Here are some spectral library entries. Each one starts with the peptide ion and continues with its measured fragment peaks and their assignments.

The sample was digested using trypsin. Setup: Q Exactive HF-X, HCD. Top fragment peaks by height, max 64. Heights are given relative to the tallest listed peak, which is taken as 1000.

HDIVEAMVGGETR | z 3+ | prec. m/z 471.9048
102.057:224 "imm E"
104.055:350 "imm M"
110.073:93 "imm H"
129.104:162
131.120:361
147.115:101
155.084:85
158.094:82 "y1-NH3"
172.118:119
175.122:281 "y1"
183.116:559
185.132:87
185.168:102
186.090:83
186.126:71
200.142:210
201.126:781
204.137:568
208.100:68
211.111:260
217.140:476
225.126:131
228.138:192
229.121:145
242.154:414
245.136:114
253.097:84 "b2"
276.170:142 "y2"
299.176:180
303.207:406
312.182:122
315.134:68
325.155:593
340.707:62
343.166:113
359.180:94
366.184:73 "b3"
373.195:89
383.222:304
393.220:95
410.248:194
412.261:137
416.293:280
438.241:156
462.237:95 "y4"
464.240:119
465.254:83 "b4"
487.331:1000
509.279:182
514.263:540
519.260:711 "y5"
541.245:64
594.297:118 "b5"
600.417:230
613.333:412
618.330:246 "y6"
665.335:390 "b6"
714.461:524
729.438:114
742.377:251
796.378:145 "b7"
813.411:186
910.429:69
927.460:371
How sure: near certain, 99%